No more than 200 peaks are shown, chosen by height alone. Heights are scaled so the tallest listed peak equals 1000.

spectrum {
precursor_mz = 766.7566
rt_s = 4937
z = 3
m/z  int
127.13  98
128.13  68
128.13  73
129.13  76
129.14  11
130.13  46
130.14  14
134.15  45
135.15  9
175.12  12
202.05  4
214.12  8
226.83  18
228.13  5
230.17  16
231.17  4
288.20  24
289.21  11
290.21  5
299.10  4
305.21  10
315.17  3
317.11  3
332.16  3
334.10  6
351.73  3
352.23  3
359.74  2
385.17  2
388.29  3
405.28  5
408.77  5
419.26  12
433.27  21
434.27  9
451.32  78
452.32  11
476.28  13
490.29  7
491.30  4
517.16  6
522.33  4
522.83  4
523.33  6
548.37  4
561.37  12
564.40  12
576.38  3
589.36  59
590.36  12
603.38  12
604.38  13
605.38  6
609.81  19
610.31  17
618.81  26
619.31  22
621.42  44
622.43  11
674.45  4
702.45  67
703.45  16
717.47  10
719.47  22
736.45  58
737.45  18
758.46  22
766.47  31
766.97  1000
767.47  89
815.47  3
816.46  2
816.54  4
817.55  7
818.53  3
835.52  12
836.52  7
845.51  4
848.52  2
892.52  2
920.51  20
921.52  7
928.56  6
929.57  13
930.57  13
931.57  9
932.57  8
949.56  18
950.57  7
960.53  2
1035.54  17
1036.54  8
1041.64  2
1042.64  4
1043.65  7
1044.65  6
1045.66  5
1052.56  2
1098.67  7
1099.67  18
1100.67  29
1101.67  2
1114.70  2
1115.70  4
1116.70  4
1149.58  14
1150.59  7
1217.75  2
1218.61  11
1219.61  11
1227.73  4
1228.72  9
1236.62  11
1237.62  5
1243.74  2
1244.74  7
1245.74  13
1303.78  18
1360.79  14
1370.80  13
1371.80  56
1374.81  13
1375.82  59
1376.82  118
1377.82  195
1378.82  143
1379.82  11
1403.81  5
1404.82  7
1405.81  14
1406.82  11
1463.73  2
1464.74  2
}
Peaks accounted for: 451.32 y1+ +K[TMTpro] | 564.40 y2+ +I | 621.42 y3+ +G | 736.45 y4+ +D | 835.52 y5+ +V | 949.56 y6+ +N | 419.26 b1+ +[TMTpro]-N | 476.28 b2+ +G | 589.36 b3+ +L | 702.45 b4+ +L | 920.51 b5+ +W[Dioxidation] | 1035.54 b6+ +D | 1149.58 b7+ +N | 1236.62 b8+ +S | 1463.73 b10+ +LN | 1218.61 b8-H2O+ | 561.37 a3+ | 674.45 a4+ | 892.52 a5+ | 299.10 int DNS-H2O | 315.17 int NSL | 317.11 int DNS | 305.21 tag ion | 127.13 reporter | 128.13 reporter | 128.13 reporter | 129.13 reporter | 129.14 reporter | 130.13 reporter | 130.14 reporter | 134.15 reporter | 135.15 reporter | 452.32 y1+ iso1 | 590.36 b3+ iso1 | 622.43 y3+ iso1 | 703.45 b4+ iso1 | 737.45 y4+ iso1 | 836.52 y5+ iso1 | 921.52 b5+ iso1 | 950.57 y6+ iso1 | 1036.54 b6+ iso1 | 1150.59 b7+ iso1 | 1219.61 b8-H2O+ iso1 | 1237.62 b8+ iso1 | 1464.74 b10+ iso1
Candidate sequences: {"[TMTpro]-NGLLW[Dioxidation]DNSLNVDGIK[TMTpro]": 0.90}
Precursor error: -1.4 ppm
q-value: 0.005
Neutral mass: 2297.248 Da
Order not shown by the fragments: none

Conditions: The proteins underwent trypsin digestion. Spectra from Orbitrap Fusion Lumos.